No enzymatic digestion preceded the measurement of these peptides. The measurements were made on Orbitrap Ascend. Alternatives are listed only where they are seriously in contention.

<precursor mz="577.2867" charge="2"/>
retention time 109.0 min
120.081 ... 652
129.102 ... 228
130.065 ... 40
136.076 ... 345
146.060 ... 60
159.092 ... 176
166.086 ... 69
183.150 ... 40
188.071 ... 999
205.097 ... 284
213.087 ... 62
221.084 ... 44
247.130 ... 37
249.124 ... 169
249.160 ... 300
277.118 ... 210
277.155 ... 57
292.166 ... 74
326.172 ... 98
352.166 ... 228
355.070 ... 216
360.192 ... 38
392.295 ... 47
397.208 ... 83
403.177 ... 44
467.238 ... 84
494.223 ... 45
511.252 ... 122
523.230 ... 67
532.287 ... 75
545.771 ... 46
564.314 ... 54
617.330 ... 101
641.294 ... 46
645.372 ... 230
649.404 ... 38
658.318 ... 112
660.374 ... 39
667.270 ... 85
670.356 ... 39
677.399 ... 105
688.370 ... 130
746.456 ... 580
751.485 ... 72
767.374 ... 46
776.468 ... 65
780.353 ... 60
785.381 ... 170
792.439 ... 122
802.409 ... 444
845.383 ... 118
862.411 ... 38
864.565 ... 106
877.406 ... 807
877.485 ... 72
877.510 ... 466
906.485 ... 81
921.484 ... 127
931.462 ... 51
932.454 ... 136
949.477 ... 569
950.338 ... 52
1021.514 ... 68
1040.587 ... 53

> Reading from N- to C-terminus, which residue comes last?
W, tryptophan.

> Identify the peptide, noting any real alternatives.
{"KYPDLANFW": "firm, 99%"}

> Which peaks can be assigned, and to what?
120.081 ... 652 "Imm-F"
129.102 ... 228 "none"
130.065 ... 40 "none"
136.076 ... 345 "Imm-Y"
146.060 ... 60 "none"
159.092 ... 176 "Imm-W"
166.086 ... 69 "none"
183.150 ... 40 "none"
188.071 ... 999 "none"
205.097 ... 284 "y1"
213.087 ... 62 "none"
221.084 ... 44 "none"
247.130 ... 37 "none"
249.124 ... 169 "none"
249.160 ... 300 "none"
277.118 ... 210 "none"
277.155 ... 57 "none"
292.166 ... 74 "b2"
326.172 ... 98 "internal PDL"
352.166 ... 228 "y2"
355.070 ... 216 "none"
360.192 ... 38 "none"
392.295 ... 47 "none"
397.208 ... 83 "internal PDLA"
403.177 ... 44 "none"
467.238 ... 84 "none"
494.223 ... 45 "none"
511.252 ... 122 "internal PDLAN"
523.230 ... 67 "none"
532.287 ... 75 "none"
545.771 ... 46 "none"
564.314 ... 54 "none"
617.330 ... 101 "b5"
641.294 ... 46 "none"
645.372 ... 230 "none"
649.404 ... 38 "none"
658.318 ... 112 "internal PDLANF"
660.374 ... 39 "a6"
667.270 ... 85 "none"
670.356 ... 39 "b6-18"
677.399 ... 105 "none"
688.370 ... 130 "b6"
746.456 ... 580 "none"
751.485 ... 72 "none"
767.374 ... 46 "none"
776.468 ... 65 "none"
780.353 ... 60 "none"
785.381 ... 170 "b7-17"
792.439 ... 122 "none"
802.409 ... 444 "b7"
845.383 ... 118 "y7-17"
862.411 ... 38 "y7"
864.565 ... 106 "none"
877.406 ... 807 "none"
877.485 ... 72 "none"
877.510 ... 466 "none"
906.485 ... 81 "none"
921.484 ... 127 "a8"
931.462 ... 51 "b8-18"
932.454 ... 136 "b8-17"
949.477 ... 569 "b8"
950.338 ... 52 "none"
1021.514 ... 68 "none"
1040.587 ... 53 "none"
Likely also present: IYTVLFERL (2+, m/z 577.33): 277.155 (b2), 564.314 (y4), 677.399 (y5), 776.468 (y6), 877.510 (y7)